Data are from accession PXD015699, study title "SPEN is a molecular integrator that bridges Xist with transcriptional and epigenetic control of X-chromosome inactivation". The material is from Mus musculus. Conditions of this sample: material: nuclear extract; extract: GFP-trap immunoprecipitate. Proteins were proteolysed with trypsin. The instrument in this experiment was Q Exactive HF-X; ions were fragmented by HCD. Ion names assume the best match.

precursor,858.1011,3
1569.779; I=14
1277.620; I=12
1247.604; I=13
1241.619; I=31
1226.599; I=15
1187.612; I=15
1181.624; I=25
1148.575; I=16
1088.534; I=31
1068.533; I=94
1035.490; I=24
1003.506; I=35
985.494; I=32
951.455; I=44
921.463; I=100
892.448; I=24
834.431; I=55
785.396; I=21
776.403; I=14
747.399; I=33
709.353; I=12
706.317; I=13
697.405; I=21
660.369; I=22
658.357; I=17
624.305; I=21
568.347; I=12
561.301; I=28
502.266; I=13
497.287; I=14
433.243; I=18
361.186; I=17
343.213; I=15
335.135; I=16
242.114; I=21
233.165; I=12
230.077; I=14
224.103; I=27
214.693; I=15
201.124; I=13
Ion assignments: 433.243 (y4), 561.301 (y5 +Q), 660.369 (y6 +V), 747.399 (y7 +S), 834.431 (y8 +S), 921.463 (y9 +S), 1068.533 (y10 +F), 1181.624 (y11 +L), 1569.779 (y15), 785.396 (y15^2), 1003.506 (b11), 201.124 (y2-17), 776.403 (y15-18^2), 985.494 (b11-18), 1226.599 (b14-18), 224.103 (internal PGS-18), 242.114 (internal PGS), 502.266 (internal PGSFL)
Suggested sequence: IANSLTGSSTAPGSFLFSSSVQNTAK
Match probability: 90%
Formula: C111H178N30O40
Precursor error: -0.1 ppm
Bond coverage: 9 of 25
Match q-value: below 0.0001
Protein's organism: Mus musculus
Observed mass: 2571.281 Da
Order not fixed by the main ion series: I1-A11, P12-F15, N23-K26